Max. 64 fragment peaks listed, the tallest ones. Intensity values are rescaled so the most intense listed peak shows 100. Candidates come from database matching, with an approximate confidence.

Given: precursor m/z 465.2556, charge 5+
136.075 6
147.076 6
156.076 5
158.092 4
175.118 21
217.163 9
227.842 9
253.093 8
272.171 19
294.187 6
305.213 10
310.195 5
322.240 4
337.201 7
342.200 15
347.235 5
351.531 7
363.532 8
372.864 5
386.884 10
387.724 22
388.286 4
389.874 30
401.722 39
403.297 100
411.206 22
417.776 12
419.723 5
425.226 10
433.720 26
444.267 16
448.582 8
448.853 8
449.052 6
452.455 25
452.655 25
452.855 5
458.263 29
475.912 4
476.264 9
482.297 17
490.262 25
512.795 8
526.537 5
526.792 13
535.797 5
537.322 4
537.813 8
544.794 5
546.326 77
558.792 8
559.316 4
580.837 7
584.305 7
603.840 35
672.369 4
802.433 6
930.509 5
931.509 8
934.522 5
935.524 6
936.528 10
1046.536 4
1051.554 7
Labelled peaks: {"y1-NH3": 158.092, "y1": 175.118, "cleaved tag": 305.213, "b6^3+": 372.864, "b7^3+": 411.206, "y4^2+": 417.776, "b4^2+": 433.720, "y8^3+": 448.582, "precursor-CH4SO^5+": 452.455, "precursor-CH4SO^5+ 13C": 452.655, "precursor-CH4SO^5+ 13C2": 452.855, "y5^2+": 482.297, "b5^2+": 490.262, "y6-H2O^2+": 537.322, "y6-NH3^2+": 537.813, "y6^2+": 546.326, "b6^2+": 558.792, "y7^2+": 603.840, "y8^2+": 672.369, "b4-CH4SO": 802.433}
Leading candidate: (tmtpro)-RM(ox)EELHN(deam)QEVQK(tmtpro)R (fairly high)
Chemical formula: C85[13C]14H166N26[15N]4O31S
Calculated monoisotopic mass: 2321.2407 Da
Error: +0.4 ppm
Intensity explained: 41%
Bonds covered: 7 of 12
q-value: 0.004
Order not shown by the fragments: R1-E4, V10-K12

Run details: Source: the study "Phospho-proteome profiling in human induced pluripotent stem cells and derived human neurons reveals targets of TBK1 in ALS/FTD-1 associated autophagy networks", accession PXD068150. The sample was sourced from Homo sapiens. Cleaved with trypsin. MS2 fragmentation method: HCD.